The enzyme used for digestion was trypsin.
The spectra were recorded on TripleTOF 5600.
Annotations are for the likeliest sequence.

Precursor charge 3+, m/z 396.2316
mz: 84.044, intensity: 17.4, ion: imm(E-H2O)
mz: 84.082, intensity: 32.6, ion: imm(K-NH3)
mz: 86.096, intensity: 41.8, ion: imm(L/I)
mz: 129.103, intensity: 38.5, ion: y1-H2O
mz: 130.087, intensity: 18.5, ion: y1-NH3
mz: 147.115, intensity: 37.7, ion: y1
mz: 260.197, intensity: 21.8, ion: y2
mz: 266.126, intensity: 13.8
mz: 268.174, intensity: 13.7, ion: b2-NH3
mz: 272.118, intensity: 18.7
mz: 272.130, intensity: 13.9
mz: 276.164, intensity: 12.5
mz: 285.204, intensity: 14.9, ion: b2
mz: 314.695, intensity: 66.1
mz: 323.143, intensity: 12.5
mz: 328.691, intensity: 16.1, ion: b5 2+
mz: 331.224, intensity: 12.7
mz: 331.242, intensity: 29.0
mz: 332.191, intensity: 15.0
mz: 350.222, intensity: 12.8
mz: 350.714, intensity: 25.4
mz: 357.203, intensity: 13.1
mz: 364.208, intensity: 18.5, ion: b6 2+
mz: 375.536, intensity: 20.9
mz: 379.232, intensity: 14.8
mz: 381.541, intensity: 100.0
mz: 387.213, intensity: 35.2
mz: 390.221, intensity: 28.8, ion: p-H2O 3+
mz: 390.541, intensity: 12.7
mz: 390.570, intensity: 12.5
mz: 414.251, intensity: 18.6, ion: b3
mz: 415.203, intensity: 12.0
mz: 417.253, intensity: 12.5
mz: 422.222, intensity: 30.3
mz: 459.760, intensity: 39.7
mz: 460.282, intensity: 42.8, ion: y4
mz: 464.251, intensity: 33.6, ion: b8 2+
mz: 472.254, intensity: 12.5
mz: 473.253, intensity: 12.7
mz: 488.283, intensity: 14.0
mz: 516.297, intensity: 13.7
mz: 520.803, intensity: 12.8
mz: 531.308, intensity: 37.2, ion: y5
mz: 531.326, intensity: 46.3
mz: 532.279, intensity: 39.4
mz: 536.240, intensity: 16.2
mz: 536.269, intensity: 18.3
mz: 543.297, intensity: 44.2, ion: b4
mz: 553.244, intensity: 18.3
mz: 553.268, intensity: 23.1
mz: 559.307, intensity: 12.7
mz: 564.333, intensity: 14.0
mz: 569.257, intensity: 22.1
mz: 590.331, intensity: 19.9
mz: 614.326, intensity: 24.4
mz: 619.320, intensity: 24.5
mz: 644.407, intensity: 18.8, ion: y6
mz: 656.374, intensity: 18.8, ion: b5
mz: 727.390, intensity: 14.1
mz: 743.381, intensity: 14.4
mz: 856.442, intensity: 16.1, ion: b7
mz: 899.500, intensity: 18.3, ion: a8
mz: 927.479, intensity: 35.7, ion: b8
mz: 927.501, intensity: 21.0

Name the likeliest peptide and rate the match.
RKEELAEALK
Estimated probability: 99%